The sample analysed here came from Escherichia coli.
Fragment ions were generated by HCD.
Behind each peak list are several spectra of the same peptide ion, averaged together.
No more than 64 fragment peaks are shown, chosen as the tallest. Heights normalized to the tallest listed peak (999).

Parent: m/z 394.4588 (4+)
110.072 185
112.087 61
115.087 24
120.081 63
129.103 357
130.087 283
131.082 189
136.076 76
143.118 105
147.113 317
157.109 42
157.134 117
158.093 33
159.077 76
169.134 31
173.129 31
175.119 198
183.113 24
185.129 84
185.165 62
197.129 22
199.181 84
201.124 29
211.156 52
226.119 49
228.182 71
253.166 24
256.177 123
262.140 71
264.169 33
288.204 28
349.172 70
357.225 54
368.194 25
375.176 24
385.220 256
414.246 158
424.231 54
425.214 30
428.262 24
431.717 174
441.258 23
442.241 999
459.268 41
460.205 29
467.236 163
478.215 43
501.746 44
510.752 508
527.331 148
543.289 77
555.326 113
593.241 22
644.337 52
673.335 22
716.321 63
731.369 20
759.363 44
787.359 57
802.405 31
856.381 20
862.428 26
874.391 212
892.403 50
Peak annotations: 147.113 [y1 +K]; 262.140 [y2 +D]; 349.172 [y3 +S]; 478.215 [y4 +E]; 593.241 [y5 +D]; 375.176 [y6²⁺ +R]; 862.428 [y7 +L]; 431.717 [y7²⁺]; 467.236 [y8²⁺ +A]; 510.752 [y9²⁺ +S]; 256.177 [b2 +RV]; 385.220 [b3 +E]; 442.241 [b4 +G]; 555.326 [b5 +I]; 129.103 [y1-H2O]; 130.087 [y1-NH3]; 460.205 [y4-H2O]; 501.746 [y9-H2O²⁺]; 120.081 [b2-NH3²⁺]; 368.194 [b3-NH3]; 424.231 [b4-H2O]; 425.214 [b4-NH3]; 228.182 [a2]; 357.225 [a3]; 414.246 [a4]; 527.331 [a5]; 131.082 [internal SA-CO]; 157.134 [internal AL-CO]; 159.077 [internal SA]; 173.129 [internal IS-CO]; 183.113 [internal IS-H2O]; 185.129 [internal AL]; 201.124 [internal IS]; 428.262 [internal SALR]; 112.087 [imm R-NH3]
Best candidate: RVEGISALRDESDK
Estimated probability: 0.99
Formula: C64H111N21O25
Calculated monoisotopic mass: 1573.8060 Da
Explained intensity: 73%
Bond coverage: 12 of 13
Protein's organism: Escherichia coli